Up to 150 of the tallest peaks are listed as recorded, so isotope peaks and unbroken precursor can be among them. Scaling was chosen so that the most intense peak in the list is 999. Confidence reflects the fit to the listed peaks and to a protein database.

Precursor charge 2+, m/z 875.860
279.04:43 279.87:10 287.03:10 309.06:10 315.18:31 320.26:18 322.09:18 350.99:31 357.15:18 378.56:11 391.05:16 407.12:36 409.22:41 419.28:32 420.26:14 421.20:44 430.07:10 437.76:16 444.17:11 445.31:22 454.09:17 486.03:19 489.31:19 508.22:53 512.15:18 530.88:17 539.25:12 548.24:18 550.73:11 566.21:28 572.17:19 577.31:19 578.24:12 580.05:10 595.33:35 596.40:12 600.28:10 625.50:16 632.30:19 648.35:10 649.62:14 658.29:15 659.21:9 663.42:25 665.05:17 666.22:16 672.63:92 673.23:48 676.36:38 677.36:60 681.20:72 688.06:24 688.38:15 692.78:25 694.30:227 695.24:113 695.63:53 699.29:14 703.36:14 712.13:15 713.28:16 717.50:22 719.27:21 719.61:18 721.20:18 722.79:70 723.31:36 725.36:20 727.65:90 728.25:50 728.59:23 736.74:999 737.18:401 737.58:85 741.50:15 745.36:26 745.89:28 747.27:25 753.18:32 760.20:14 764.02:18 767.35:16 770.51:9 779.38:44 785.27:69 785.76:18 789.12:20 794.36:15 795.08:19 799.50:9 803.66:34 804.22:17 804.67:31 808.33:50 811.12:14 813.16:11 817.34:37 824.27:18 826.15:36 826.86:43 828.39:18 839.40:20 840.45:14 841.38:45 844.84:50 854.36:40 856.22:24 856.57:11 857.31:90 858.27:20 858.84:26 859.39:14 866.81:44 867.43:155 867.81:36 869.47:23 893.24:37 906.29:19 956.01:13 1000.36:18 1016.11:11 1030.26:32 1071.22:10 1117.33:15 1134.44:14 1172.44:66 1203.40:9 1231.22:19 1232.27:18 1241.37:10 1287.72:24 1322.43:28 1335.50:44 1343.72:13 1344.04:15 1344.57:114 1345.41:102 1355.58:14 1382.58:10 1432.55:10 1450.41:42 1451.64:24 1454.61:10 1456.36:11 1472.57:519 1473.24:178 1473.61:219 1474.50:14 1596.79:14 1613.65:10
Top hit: HYEC[Carbamidomethyl]STDHSNLQPY
Probability correct: 99%
Other contenders: n/a
Theoretical neutral mass: 1749.7053 Da; Share of listed intensity explained: 32%; Bond coverage: 5 of 13; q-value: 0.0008; Neutral mass: 1749.705 Da; Peptide ends: one end was not made by the enzyme; Residues the ladder does not order: H1-S5, T6-D7, S9-L11, P13-Y14
Identified fragments: y2 (279.04), y3 (407.12), b5 (677.36), b7 (893.24), b8 (1030.26), b11 (1344.57), b11++ (672.63), b12 (1472.57), b12++ (736.74), y7-NH3 (841.38), b11 iso1 (1345.41)

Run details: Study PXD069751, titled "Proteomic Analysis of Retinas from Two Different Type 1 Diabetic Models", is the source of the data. The sample was obtained from Mus musculus. Recorded for this sample: material: retina. Protease used: trypsin. Data were collected with CID fragmentation on Orbitrap Eclipse. Low-resolution MS/MS; allow 0.5 m/z on fragment masses.